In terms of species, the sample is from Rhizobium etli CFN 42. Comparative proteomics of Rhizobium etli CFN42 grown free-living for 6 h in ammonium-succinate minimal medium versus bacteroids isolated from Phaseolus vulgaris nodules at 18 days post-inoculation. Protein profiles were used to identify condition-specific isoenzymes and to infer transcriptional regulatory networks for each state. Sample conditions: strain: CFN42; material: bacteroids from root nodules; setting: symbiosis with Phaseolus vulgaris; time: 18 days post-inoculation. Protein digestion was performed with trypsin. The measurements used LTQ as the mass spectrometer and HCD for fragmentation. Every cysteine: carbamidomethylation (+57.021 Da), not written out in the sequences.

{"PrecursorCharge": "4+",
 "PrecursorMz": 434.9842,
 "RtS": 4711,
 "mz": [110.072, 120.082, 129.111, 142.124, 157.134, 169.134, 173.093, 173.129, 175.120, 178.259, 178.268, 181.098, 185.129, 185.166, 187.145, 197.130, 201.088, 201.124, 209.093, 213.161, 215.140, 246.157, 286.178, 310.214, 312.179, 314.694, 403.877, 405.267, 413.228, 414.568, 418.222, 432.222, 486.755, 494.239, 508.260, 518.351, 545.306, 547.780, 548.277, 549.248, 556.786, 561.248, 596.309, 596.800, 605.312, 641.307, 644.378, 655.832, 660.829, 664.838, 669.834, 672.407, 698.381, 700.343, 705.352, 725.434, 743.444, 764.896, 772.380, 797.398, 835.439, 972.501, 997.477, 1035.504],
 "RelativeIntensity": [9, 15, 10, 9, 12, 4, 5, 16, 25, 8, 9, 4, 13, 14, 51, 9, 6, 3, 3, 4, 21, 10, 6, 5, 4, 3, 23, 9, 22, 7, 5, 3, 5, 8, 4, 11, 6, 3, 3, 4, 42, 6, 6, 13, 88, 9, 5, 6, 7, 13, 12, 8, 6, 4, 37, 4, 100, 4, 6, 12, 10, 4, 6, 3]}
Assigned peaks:
175.120  y1
312.179  y2
413.228  y3
772.380  y6
508.260  y8^2+
556.786  y9^2+
605.312  y10^2+
403.877  y10^3+
669.834  y11^2+
705.352  y12^2+
215.140  b2
547.780  y9-H2O^2+
548.277  y9-NH3^2+
596.309  y10-H2O^2+
596.800  y10-NH3^2+
660.829  y11-H2O^2+
197.130  b2-H2O
310.214  b3-H2O
187.145  a2
157.134  internal LA-CO
173.093  internal AE-CO
185.129  internal LA
201.088  internal AE
286.178  internal TLA
700.343  internal PSRPFD
110.072  immonium H
120.082  immonium F
Peptide matches:
  ITLAEPPSRPFDTHR (prob. 0.99)
Error: +4.1 ppm | Matched intensity: 56% | Bonds covered: 10 of 14 | Source protein: VOC domain-containing protein (RHE_PE00140, Q2K0D2) | Location: 106-120 | Organism: Rhizobium etli | Order not fixed by the main ion series: I1-T2, S8-R9, P10-D12